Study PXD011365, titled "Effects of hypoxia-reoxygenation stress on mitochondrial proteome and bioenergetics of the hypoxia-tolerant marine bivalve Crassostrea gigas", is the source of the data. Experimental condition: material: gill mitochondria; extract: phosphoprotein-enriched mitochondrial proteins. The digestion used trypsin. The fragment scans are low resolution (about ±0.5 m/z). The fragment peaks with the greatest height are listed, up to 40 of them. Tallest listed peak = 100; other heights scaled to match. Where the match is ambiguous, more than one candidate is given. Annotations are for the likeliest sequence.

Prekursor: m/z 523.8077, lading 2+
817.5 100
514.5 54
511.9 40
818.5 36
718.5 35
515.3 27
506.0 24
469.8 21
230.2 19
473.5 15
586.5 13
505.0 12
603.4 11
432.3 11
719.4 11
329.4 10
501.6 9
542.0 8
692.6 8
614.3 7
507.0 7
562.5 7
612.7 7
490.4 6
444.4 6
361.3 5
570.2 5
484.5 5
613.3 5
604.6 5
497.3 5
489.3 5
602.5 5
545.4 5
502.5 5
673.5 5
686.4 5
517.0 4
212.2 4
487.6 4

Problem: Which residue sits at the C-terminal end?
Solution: It is lysine (K).

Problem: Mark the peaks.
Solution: 361.3: y3 +TLK, 490.4: y4 +E, 603.4: y5 +L, 718.5: y6 +D, 817.5: y7 +V, 473.5: y8(2+) +K, 230.2: b2 +TK, 329.4: b3 +V, 444.4: b4 +D, 686.4: b6 +LE, 586.5: y5-NH3, 212.2: b2-H2O, 514.5: precursor-H2O(2+), 604.6: y5+i, 719.4: y6+i, 818.5: y7+i

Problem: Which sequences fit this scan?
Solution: TKVDLETLK (high, 99%)

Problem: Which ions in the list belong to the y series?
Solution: y3, y4, y5, y6, y7 and y8.

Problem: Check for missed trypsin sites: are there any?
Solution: Total missed: 1 (after K2).

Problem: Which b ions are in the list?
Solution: b2, b3, b4 and b6.